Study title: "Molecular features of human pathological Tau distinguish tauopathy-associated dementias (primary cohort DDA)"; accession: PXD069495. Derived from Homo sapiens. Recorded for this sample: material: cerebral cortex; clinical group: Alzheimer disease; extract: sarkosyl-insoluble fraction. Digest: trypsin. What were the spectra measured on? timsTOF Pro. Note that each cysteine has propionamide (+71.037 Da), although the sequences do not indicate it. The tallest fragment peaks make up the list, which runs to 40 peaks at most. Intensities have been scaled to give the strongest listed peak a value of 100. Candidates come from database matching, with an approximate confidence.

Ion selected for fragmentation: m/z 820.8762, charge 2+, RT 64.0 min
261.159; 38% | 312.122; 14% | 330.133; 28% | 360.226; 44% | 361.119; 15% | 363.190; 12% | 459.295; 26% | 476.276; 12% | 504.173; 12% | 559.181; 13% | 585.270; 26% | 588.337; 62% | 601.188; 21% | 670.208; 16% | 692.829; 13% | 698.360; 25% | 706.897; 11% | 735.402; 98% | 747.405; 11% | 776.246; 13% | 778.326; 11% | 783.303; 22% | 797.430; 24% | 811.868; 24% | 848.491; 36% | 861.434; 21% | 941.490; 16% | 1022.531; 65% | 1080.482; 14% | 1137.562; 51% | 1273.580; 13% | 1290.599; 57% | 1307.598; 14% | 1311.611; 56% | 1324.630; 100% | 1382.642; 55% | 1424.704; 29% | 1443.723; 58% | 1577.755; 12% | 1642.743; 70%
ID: EEACDCLFEVVNK
Estimated probability: 0.99
Modified residues: only the fixed ones
Molecular formula: C69H109N17O25S2
Calculated mass: 1639.7222 Da
Precursor error: +9.5 ppm
Intensity explained: 51%
Bond coverage: 10 of 12
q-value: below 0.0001
Taxon: Homo sapiens
Annotated peaks: {"735.402": "y6", "1022.531": "y8", "588.337": "y5", "1311.611": "y10", "1382.642": "y11", "1137.562": "y9", "360.226": "y3", "261.159": "y2", "848.491": "y7", "330.133": "b3", "459.295": "y4", "811.868": "p-18(2+)", "601.188": "b5-18", "361.119": "int(ACD)", "312.122": "b3-18", "504.173": "b4"}